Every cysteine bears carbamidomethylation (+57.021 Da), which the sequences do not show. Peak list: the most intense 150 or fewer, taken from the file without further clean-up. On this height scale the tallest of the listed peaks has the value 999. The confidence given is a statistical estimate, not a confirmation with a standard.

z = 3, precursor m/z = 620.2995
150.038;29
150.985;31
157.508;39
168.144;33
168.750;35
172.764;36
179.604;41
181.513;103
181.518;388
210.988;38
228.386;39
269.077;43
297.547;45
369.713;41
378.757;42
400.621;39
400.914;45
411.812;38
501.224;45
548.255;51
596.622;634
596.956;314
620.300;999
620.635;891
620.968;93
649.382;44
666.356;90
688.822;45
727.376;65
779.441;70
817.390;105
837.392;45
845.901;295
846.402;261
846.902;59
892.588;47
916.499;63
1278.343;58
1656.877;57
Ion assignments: 666.36 -> y5+, 779.44 -> y6+, 916.50 -> y7+, 817.39 -> y15++, 845.90 -> y16++, 596.62 -> y17+++, 837.39 -> y16-NH3++, 620.30 -> precursor+++, 596.96 -> y17+++ 13C, 620.64 -> precursor+++ 13C, 620.97 -> precursor+++ 13C2, 846.40 -> y16++ 13C, 846.90 -> y16++ 13C2
Top candidate: APGGGANTMGEHLSFERK
Conf.: probable
Mods: none; Chemical formula: C78H123N25O26S; Theoretical neutral mass: 1857.8792 Da; Error: -1.3 ppm; Explained intensity: 72%; Bonds covered: 6 of 17; Source protein: Intraflagellar transport protein 121 (CHLRE_11g475000v5, A8JFR3); Neutral mass: 1857.877 Da; Order not fixed by the main ion series: G4-E11, S14-K18

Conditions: The sample was sourced from Chlamydomonas reinhardtii. Sample details: strain: CC-4422 (dhc1b-3, mt+); genotype: dhc1b-3 temperature-sensitive dynein-2 heavy chain mutant; material: cilia; treatment: 34 °C for 10 hours, in situ DSSO cross-linking; medium: Tris-acetate-phosphate (TAP); extract: DSSO cross-linked peptides, size exclusion chromatography fraction; fraction: SEC C4. The digesting enzyme was trypsin. The experiment used Orbitrap Eclipse as its mass spectrometer.